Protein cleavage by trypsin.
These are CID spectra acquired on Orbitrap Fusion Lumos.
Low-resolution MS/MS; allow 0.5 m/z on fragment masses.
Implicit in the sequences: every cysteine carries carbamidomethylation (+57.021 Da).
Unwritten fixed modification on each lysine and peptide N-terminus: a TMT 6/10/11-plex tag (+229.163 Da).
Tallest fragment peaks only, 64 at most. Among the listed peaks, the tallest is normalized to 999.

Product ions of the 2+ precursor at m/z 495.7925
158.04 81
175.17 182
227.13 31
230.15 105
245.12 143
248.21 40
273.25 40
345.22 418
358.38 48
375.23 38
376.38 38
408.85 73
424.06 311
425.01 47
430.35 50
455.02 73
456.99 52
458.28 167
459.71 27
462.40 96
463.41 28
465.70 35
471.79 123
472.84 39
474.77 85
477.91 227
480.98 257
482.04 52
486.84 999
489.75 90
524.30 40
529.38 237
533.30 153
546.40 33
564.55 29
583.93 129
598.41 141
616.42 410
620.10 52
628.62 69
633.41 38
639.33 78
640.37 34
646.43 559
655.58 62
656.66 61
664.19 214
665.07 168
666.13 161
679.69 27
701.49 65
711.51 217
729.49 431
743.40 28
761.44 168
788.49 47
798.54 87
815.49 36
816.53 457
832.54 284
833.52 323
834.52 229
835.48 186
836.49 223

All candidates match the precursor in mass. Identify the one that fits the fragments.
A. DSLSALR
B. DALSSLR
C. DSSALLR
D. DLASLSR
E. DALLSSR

The answer is D.

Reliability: 98%
What each peak is: 175.17 y1, 375.23 y3, 462.40 y4, 533.30 y5, 646.43 y6, 345.22 b1, 458.28 b2, 529.38 b3, 616.42 b4, 729.49 b5, 816.53 b6, 158.04 y1-NH3, 245.12 y2-NH3, 598.41 b4-H2O, 711.51 b5-H2O, 798.54 b6-H2O, 430.35 a2, 701.49 a5, 788.49 a6, 486.84 precursor-H2O++, 463.41 y4 isotope